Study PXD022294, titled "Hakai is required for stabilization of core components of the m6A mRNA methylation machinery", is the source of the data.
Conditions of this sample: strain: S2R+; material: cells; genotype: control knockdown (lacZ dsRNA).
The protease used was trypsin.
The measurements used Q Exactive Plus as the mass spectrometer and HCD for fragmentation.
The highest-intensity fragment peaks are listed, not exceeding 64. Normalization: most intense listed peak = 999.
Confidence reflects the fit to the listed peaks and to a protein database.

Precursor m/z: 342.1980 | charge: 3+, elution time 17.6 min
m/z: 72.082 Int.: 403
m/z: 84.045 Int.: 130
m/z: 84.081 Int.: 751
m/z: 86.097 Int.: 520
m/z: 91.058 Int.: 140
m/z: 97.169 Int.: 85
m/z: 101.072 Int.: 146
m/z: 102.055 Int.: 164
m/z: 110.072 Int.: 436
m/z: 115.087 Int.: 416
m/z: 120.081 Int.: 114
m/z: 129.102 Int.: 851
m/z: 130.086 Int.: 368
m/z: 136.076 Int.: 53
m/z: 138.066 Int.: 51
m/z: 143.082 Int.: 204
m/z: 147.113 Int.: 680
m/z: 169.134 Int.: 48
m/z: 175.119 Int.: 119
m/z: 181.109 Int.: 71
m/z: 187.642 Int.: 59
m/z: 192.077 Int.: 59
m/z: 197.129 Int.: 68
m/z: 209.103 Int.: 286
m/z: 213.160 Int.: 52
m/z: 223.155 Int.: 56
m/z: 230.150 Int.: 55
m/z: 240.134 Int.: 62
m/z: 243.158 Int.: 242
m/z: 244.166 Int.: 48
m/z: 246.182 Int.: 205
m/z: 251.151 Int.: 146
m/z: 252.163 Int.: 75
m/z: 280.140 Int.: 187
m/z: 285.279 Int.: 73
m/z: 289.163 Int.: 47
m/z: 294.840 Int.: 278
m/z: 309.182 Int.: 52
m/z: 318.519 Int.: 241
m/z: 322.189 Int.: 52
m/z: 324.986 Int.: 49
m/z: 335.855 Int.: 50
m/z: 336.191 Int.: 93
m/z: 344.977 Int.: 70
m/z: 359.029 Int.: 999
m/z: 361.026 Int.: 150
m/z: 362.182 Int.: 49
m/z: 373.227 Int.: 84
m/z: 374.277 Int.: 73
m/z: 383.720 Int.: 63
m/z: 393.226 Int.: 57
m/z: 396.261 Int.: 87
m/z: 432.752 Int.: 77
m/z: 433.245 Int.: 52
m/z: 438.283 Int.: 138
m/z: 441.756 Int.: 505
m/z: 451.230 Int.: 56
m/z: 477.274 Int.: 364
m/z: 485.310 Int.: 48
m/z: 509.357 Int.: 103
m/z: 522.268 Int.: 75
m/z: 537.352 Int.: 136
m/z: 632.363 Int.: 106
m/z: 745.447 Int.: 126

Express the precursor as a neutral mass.
1023.572 Da, which is the difference m/z − 1.00728 multiplied by 3.

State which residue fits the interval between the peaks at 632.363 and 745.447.
The residue mass of leucine or isoleucine (L/I) is 113.084, which matches the gap of 113.084.

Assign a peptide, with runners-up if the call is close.
AAHLEEKVK - firm

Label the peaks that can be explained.
129.102 [y1-H2O]; 84.081 [immonium K-NH3]; 147.113 [y1]; 86.097 [immonium L/I]; 441.756 [y7²⁺]; 110.072 [immonium H]; 115.087 [a2]; 72.082 [immonium V]; 130.086 [y1-NH3]; 477.274 [y8²⁺]; 209.103 [AH internal]; 294.840 [y7³⁺]; 243.158 [y4-H2O²⁺]; 318.519 [y8³⁺]; 246.182 [y2]; 143.082 [b2]; 280.140 [b3]; 102.055 [immonium E]; 251.151 [HL internal]; 84.045 [immonium E-H2O]; 745.447 [y6]; 632.363 [y5]; 336.191 [precursor-H2O³⁺]; 373.227 [y6²⁺]; 432.752 [y7-H2O²⁺]; 522.268 [b5]; 252.163 [y4²⁺]; 374.277 [y3]; 181.109 [AH-CO internal]; 187.642 [y3²⁺]; 393.226 [b4]; 223.155 [HL-CO internal]; 451.230 [AHLE internal]; 322.189 [AHL internal]; 433.245 [y7-NH3²⁺]; 485.310 [y4-H2O]